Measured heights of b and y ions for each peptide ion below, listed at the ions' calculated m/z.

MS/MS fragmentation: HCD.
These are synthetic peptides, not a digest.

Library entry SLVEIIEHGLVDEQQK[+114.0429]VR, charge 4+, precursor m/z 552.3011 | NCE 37
175.119 350 y1
201.123 999 b2
274.187 260 y2
516.325 500 y3
644.384 569 y4
711.876 230 y11++
776.397 70 y12++
832.939 120 y13++
889.481 160 y14++
901.485 150 y6
954.003 70 y15++
1016.512 290 y7
1115.580 160 y8
1228.664 100 y9
1285.686 190 y10

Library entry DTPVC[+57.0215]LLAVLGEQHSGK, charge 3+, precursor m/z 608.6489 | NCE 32
147.113 180 y1
204.134 40 y2
217.082 260 b2
291.166 130 y3
371.678 50 y7++
428.225 280 y4
556.284 70 y5
626.356 60 y12++
685.326 70 y6
706.372 290 y13++
742.348 999 y7
755.906 70 y14++
804.432 270 y15++
855.432 619 y8
954.500 300 y9
1025.537 430 y10
1138.621 180 y11

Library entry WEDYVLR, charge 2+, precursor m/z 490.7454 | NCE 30
175.119 160 y1
288.203 150 y2
316.129 80 b2
387.271 160 y3
431.156 30 b3
550.335 430 y4
665.362 999 y5
794.404 829 y6